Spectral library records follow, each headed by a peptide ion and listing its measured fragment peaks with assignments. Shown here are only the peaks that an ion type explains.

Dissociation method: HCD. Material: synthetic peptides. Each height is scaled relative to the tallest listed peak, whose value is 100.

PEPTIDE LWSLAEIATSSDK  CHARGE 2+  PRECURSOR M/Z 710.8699
129.102	1	y1-H2O
147.113	2	y1
159.092	5	immonium W
173.129	2	SL-CO internal
201.124	2	SL internal
262.139	2	y2
272.176	37	a2
274.118	2	WS internal
300.171	54	b2
314.174	1	LAE internal
349.172	3	y3
369.192	15	b3-H2O
387.203	18	b3
401.205	2	SLAE internal
436.204	8	y4
458.239	4	WSLA internal
472.295	2	a4
482.277	8	b4-H2O
500.289	2	b4
537.252	11	y5
552.281	6	y11-H2O++
553.314	3	b5-H2O
571.326	3	b5
608.289	21	y6
645.323	3	y12-H2O++
645.822	3	y12-H2O++ 13C
654.326	5	y12++
682.356	3	b6-H2O
700.367	3	b6
701.866	10	prec-H2O++
721.372	16	y7
832.404	2	y8-H2O
850.416	31	y8
921.452	44	y9
1034.538	19	y10
1103.559	5	y11-H2O
1121.569	100	y11
1307.652	4	y12
Estimated probability: 0.99